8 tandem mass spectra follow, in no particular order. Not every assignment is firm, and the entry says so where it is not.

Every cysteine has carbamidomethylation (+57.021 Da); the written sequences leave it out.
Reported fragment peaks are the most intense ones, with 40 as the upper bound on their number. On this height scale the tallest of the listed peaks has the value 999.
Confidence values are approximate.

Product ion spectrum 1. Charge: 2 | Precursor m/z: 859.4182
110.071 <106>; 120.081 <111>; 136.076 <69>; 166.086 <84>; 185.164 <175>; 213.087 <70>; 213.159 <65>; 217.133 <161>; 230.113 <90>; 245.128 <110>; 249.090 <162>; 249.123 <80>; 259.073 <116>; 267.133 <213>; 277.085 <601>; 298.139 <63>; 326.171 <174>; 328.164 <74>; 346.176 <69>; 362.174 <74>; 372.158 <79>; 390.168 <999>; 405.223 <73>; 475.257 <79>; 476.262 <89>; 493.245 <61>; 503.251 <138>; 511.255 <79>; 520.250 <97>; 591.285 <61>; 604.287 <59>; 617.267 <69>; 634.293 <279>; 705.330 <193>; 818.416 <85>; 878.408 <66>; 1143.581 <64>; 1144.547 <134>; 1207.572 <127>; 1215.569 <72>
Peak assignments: 166.086 y1, 267.133 y2, 511.255 y4, 1144.547 y10, 1215.569 y11, 277.085 b2, 390.168 b3, 503.251 b4, 1207.572 b11, 604.287 b11^2, 249.123 y2-18, 493.245 y4-18, 213.087 b2-64, 259.073 b2-18, 326.171 b3-64, 372.158 b3-18, 1143.581 b11-64, 249.090 a2, 362.174 a3, 475.257 a4, 217.133 PF-28 internal, 245.128 PF internal, 328.164 PFT-18 internal, 346.176 PFT internal, 405.223 PAHV internal, 520.250 PAHVD internal, 634.293 PAHVDN internal, 110.071 imm H, 120.081 imm F
Possible identities:
1. M[+15.9949]ELIAPAHVDNPFTF 0.99
Molecular formula: C79H116N18O23S
Explained intensity: 82%
Bonds covered: 7 of 14
Neutral mass: 1716.822 Da

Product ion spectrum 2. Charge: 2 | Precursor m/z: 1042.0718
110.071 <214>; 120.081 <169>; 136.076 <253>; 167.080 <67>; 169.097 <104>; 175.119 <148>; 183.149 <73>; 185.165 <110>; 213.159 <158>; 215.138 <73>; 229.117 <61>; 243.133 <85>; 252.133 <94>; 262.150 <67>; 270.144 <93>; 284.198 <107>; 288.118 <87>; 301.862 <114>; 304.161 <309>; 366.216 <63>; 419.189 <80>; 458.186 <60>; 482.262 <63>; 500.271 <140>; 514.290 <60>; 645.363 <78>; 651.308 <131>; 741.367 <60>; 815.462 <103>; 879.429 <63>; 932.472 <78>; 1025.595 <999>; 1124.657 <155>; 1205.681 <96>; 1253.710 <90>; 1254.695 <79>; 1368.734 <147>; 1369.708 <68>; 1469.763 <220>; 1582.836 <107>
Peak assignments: 175.119 y1, 304.161 y2, 419.189 y3, 645.363 y5, 815.462 y7, 1025.595 y9, 1124.657 y10, 1253.710 y11, 1368.734 y12, 213.159 b2, 284.198 b3, 500.271 b5, 482.262 b5-18, 185.165 a2, 215.138 LT internal, 229.117 EV internal, 243.133 EL internal, 288.118 ASE internal
Possible identities:
1. VLASELTDEVPIGLLLDER as its M+1 isotope 0.99
Molecular formula: C92H156N22O32
Explained intensity: 56%
Bonds covered: 12 of 18
Neutral mass: 2082.129 Da (M+1 peak)

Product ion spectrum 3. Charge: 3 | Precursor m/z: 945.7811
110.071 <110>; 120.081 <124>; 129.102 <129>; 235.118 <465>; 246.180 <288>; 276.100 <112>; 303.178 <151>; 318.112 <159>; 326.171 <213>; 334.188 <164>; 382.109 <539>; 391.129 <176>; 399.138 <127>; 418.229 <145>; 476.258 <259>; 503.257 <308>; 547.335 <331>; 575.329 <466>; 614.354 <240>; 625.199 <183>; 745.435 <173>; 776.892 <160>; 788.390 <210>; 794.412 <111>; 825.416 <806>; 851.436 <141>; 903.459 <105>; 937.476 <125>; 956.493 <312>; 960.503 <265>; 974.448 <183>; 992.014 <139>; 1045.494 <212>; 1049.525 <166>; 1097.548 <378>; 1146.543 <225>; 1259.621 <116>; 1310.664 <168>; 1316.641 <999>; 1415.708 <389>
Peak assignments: 246.180 y2, 418.229 y4, 614.354 y6, 960.503 y10, 1097.548 y11, 1310.664 y13, 851.436 y16^2, 956.493 y18^2, 992.014 y19^2, 1049.525 y20^2, 382.109 b3, 625.199 b5, 129.102 y1-18, 318.112 b3-64, 326.171 PID internal, 391.129 M[+15.9949]QD internal, 110.071 imm H
Possible identities:
1. M[+31.9898]AM[+15.9949]QDLDAPIDYINVHGTSTPVGDVK 0.35
2. none of these 0.65
Neutral mass: 2834.321 Da

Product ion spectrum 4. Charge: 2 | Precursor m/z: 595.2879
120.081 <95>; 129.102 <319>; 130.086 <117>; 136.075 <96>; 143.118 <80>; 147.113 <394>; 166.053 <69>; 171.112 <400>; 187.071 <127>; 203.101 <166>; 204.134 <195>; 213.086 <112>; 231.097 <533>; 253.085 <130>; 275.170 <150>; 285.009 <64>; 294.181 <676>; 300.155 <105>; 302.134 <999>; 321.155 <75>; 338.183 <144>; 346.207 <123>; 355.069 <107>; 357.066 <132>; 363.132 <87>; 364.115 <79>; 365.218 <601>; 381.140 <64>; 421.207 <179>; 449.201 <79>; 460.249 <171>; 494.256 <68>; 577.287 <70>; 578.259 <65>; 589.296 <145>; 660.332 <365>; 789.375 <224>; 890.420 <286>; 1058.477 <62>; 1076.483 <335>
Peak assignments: 147.113 y1, 204.134 y2, 275.170 y3, 346.207 y4, 460.249 y5, 589.296 y6, 660.332 y7, 789.375 y8, 890.420 y9, 1076.483 y11, 171.112 b2, 300.155 b3, 129.102 y1-18, 130.086 y1-17, 1058.477 y11-18, 143.118 a2, 302.134 TEA internal
Possible identities:
1. IGETEAENAAGK 0.99
Molecular formula: C48H80N14O21
Explained intensity: 54%
Bonds covered: 11 of 11
Neutral mass: 1188.561 Da

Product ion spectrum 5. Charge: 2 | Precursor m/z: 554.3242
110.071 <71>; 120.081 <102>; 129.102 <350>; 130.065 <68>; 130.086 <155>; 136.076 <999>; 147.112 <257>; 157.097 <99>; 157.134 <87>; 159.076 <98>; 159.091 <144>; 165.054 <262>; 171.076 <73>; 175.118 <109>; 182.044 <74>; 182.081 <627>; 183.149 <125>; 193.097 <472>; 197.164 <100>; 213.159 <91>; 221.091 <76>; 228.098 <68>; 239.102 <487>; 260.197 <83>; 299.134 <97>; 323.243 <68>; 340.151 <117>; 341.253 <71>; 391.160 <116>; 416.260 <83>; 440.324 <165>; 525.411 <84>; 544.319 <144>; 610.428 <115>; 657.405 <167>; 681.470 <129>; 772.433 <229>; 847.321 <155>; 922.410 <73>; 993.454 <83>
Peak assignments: 182.081 y1, 239.102 y2, 340.151 y3, 341.253 b3, 440.324 b4, 610.428 b6, 681.470 b7, 221.091 y2-18, 323.243 b3-18, 136.076 imm Y
Possible identities:
1. KVLVIGASTGY 0.99
Molecular formula: C51H86N12O15
Explained intensity: 41%
Bonds covered: 7 of 10
Neutral mass: 1106.634 Da

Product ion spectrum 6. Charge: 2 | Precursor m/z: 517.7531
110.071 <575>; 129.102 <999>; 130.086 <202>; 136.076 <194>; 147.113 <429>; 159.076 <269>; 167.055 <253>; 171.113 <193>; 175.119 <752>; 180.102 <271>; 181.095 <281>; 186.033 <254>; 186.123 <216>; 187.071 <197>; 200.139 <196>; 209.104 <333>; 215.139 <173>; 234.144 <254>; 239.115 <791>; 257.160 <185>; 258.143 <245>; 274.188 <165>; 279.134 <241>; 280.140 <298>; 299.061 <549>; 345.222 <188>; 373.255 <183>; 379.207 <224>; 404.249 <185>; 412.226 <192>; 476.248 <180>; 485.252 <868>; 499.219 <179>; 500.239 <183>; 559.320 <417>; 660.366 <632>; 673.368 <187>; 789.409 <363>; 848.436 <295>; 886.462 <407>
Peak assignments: 175.119 y1, 274.188 y2, 373.255 y3, 559.320 y5, 660.366 y6, 789.409 y7, 886.462 y8, 257.160 y2-17, 181.095 b2-64, 485.252 parent-64^2
Possible identities:
1. M[+15.9949]PETGEVVR as its M+1 isotope 0.99
Molecular formula: C42H72N12O16S
Explained intensity: 32%
Bonds covered: 7 of 8
Neutral mass: 1033.492 Da (M+1 peak)

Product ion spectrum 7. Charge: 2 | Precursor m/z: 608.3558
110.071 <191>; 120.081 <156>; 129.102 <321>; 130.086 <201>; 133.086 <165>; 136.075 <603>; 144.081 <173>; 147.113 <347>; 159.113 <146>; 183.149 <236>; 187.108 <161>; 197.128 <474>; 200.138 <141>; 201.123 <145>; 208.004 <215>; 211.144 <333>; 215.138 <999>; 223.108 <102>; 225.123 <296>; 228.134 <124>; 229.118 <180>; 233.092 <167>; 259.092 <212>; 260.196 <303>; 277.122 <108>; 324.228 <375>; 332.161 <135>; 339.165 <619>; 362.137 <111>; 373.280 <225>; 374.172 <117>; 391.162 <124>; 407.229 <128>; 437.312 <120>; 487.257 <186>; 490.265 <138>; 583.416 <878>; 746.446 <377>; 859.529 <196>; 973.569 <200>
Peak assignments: 147.113 y1, 260.196 y2, 373.280 y3, 583.416 y5, 746.446 y6, 859.529 y7, 973.569 y8, 129.102 y1-18, 130.086 y1-17, 225.123 b2-18, 339.165 b3-18, 215.138 a2, 183.149 PL-28 internal, 200.138 LN-28 internal, 211.144 PL internal, 228.134 LN internal, 277.122 LM[+31.9898] internal, 324.228 PLL internal, 374.172 LM[+31.9898]P internal, 391.162 NLM[+31.9898] internal, 437.312 PLLL internal, 487.257 LM[+31.9898]PL internal
Possible identities:
1. ELNLM[+31.9898]PLLLK 0.70
2. ELNLM[+31.9898]PLLIK 0.15
These differ only by I and L, which have the same mass.
Neutral mass: 1214.697 Da

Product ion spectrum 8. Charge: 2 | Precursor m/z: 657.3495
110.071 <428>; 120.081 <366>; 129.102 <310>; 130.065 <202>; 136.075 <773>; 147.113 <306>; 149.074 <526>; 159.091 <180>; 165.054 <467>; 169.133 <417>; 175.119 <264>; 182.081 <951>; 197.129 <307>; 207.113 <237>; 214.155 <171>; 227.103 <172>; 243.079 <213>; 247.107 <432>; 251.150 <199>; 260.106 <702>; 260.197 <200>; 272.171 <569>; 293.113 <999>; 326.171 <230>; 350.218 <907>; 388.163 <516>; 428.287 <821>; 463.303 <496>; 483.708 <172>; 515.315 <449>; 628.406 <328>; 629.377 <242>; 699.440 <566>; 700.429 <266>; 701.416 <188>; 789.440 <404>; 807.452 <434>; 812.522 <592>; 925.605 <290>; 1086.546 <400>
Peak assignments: 182.081 y1, 350.218 b3, 463.303 b4, 807.452 b7, 293.113 y2-18, 789.440 b7-18, 326.171 PVE internal, 110.071 imm H, 136.075 imm Y, 159.091 imm W
Possible identities:
1. LVHIWSAPVEY 0.90
Molecular formula: C64H92N14O16
Explained intensity: 35%
Bonds covered: 4 of 10
Neutral mass: 1312.684 Da

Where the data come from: Proteins were cut into peptides with trypsin. MS2 spectra: HCD, acquired on Q Exactive.